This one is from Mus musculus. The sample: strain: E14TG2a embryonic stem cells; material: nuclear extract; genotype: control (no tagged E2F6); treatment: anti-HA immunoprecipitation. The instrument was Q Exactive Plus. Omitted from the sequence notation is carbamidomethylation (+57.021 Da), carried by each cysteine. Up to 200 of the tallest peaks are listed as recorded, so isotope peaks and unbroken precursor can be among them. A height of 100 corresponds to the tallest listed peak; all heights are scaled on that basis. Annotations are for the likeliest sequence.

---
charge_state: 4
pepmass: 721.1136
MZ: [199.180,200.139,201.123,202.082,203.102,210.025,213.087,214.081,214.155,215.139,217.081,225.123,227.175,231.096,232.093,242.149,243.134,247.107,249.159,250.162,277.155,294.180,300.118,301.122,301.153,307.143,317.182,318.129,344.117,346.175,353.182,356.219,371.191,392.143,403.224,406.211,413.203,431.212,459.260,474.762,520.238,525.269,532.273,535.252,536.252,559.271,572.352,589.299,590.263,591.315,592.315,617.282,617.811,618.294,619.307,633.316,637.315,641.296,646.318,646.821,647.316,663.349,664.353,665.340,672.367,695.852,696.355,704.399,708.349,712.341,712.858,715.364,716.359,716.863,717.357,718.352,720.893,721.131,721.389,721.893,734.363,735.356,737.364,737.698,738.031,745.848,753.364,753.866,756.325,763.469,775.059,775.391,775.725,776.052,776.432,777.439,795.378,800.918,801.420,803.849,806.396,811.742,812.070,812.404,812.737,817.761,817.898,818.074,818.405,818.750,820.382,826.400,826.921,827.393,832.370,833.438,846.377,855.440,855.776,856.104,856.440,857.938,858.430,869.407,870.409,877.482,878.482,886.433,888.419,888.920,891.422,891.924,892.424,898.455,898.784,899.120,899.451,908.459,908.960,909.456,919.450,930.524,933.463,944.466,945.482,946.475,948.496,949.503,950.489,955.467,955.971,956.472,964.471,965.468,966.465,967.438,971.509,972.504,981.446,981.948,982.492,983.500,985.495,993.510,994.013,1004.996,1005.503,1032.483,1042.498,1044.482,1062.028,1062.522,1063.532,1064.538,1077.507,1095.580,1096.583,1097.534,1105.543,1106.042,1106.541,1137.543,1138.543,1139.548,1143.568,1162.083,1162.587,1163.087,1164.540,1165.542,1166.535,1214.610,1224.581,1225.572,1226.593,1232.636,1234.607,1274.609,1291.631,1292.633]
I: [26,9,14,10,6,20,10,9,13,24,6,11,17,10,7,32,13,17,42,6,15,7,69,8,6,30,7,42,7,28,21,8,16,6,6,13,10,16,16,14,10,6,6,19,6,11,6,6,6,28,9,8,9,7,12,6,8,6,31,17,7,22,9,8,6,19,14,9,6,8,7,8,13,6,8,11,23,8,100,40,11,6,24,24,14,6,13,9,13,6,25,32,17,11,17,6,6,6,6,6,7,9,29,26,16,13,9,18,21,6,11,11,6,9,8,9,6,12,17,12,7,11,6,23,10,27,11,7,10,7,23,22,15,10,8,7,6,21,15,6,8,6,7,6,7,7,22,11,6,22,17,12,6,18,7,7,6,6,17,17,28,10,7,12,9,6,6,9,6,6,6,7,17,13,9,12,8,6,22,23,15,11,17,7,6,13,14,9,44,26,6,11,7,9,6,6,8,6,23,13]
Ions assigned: 300.12 [b3-H2O+]; 301.12 [b3-H2O+ iso1]; 301.15 [int(SNV)]; 307.14 [y2+]; 318.13 [b3+]; 344.12 [int(GGND)]; 353.18 [int(ELQ-H2O)]; 371.19 [int(ELQ)]; 392.14 [int(FED)]; 403.22 [a4+]; 406.21 [y3+]; 413.20 [b4-H2O+]; 431.21 [b4+]; 474.76 [y8++]; 520.24 [int(KFED)]; 532.27 [y9++]; 535.25 [y4+]; 536.25 [y4+ iso1]; 559.27 [b5+]; 589.30 [y10++]; 617.81 [y11++]; 637.32 [y17+++]; 646.32 [y12++]; 646.82 [y12++ iso1]; 647.32 [y12++ iso2]; 663.35 [y5+]; 664.35 [y5+ iso1]; 695.85 [y13++]; 696.36 [y13++ iso1]; 708.35 [y19+++]; 737.36 [y20+++]; 737.70 [y20+++ iso1]; 738.03 [y20+++ iso2]; 753.36 [y14++]; 753.87 [y14++ iso1]; 775.06 [y21+++]; 775.39 [y21+++ iso1]; 775.73 [y21+++ iso2]; 776.05 [y21+++ iso3]; 776.43 [y6+]; 777.44 [y6+ iso1]; 855.44 [y23+++]; 855.78 [y23+++ iso1]; 856.10 [y23+++ iso2]; 856.44 [y23+++ iso3]; 877.48 [y7+]; 878.48 [y7+ iso1]; 891.42 [y16++]; 891.92 [y16++ iso1]; 892.42 [y16++ iso2]; 898.46 [y24+++]; 898.78 [y24+++ iso1]; 899.12 [y24+++ iso2]; 899.45 [y24+++ iso3]; 955.47 [y17++]; 955.97 [y17++ iso1]; 956.47 [y17++ iso2]; 1005.00 [y18++]; 1005.50 [y18++ iso1]; 1062.03 [y19++]; 1062.52 [y19++ iso1]; 1105.54 [y20++]; 1106.04 [y20++ iso1]; 1106.54 [y20++ iso2]; 1162.08 [y21++]; 1162.59 [y21++ iso1]; 1163.09 [y21++ iso2]; 1234.61 [y11+]; 1274.61 [y12-NH3+]; 1291.63 [y12+]; 1292.63 [y12+ iso1]
First choice: STELQISNVKFEDVGGNDATLKEVCK - firm, 99%
Modifications: only the fixed ones
Formula: C122H201N33O45S
Calculated monoisotopic mass: 2880.4175 Da
Precursor mass error: +2.7 ppm
Share of listed intensity explained: 40%
Backbone bonds with an ion: 22 of 25
Protein's organism: Mus musculus
Precursor neutral mass: 2880.425 Da
Order taken from the database: S1-T2, F11-E12, C25-K26